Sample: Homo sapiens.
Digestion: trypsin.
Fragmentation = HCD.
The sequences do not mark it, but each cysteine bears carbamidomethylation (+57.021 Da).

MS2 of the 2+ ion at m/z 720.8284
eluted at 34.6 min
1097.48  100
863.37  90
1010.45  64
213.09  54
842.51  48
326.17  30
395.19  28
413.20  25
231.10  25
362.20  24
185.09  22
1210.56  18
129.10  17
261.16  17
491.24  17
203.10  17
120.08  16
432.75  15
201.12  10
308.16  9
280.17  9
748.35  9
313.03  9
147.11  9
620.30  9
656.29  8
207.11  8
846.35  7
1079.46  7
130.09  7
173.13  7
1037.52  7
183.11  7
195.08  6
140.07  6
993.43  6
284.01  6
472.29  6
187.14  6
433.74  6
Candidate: ETLSFNEQ[Deamidated]ETNK (confidence 0.60) / ETLSFN[Deamidated]EQETNK (confidence 0.40)
Too few site-determining ions to place the modification firmly.
Source protein: Intraflagellar transport protein 140 homolog (IFT140, Q96RY7)
Location: 623-634
Species: Homo sapiens
Measured neutral mass: 1439.642 Da
Fragment ions for the first candidate: 1097.48 [y9], 863.37 [y7], 1010.45 [y8], 213.09 [b2-H2O], 326.17 [b3-H2O], 413.20 [b4-H2O], 231.10 [b2], 362.20 [y3], 1210.56 [y10], 129.10 [y1-H2O], 261.16 [y2], 491.24 [y4], 203.10 [a2], 120.08 [F immonium], 201.12 [internal LS], 147.11 [y1], 620.30 [y5], 846.35 [y7-NH3], 1079.46 [b9], 130.09 [y1-NH3], 173.13 [internal LS-CO], 183.11 [internal LS-H2O], 993.43 [y8-NH3]